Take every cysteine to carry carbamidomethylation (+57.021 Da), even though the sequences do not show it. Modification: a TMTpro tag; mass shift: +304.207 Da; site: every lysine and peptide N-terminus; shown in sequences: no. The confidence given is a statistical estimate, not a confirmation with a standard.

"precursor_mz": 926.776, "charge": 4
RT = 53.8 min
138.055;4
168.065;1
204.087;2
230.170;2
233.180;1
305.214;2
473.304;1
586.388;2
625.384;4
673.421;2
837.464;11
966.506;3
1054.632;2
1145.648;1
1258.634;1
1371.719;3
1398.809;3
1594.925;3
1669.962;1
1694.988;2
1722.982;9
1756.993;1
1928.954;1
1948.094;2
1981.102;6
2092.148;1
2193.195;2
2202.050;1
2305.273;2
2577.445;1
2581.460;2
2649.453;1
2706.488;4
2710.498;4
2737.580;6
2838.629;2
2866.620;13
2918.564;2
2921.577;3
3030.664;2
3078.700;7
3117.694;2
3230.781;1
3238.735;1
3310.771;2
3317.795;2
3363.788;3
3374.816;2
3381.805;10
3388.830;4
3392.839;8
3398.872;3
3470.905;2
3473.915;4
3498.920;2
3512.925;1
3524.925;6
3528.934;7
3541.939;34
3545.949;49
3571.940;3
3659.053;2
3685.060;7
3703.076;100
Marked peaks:
* 625.384 = y3 +SSK
* 837.464 = y5 +PD
* 966.506 = y6 +E
* 1398.809 = y7 +K
* 1669.962 = y10 +GTL
* 1756.993 = y11 +S
* 473.304 = b2 +PA
* 586.388 = b3 +L
* 673.421 = b4 +S
* 1054.632 = b7 +PQR
* 1594.925 = b12
* 1722.982 = b13 +Q
* 1948.094 = b15 +PQ
* 2092.148 = b17 +SG
* 2193.195 = b18 +T
* 1694.988 = a13
* 305.214 = intact tag
Match: PALSPQRPLTTQQPQSGTLKEPDSSK
Conf.: high, 90%
Could also be: none in contention
Modified residues: only the fixed ones
Calculated monoisotopic mass: 3703.0726 Da
Intensity explained: 14%
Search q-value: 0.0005

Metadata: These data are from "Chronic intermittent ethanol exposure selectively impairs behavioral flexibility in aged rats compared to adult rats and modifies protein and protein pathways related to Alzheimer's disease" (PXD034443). Derived from Rattus norvegicus. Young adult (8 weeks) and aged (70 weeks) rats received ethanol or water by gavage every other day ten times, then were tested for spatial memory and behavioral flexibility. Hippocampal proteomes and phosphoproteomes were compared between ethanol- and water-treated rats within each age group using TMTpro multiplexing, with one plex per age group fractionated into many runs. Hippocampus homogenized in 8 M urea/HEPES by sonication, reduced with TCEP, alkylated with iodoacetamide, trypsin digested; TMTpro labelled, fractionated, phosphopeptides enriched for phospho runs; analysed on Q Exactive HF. The sample: material: hippocampus; time: young adult (8 weeks old at start); tmt mix: ethanol gavage and water gavage rats; fraction: 10. Protease for the digest: trypsin. Spectra were acquired on Q Exactive HF.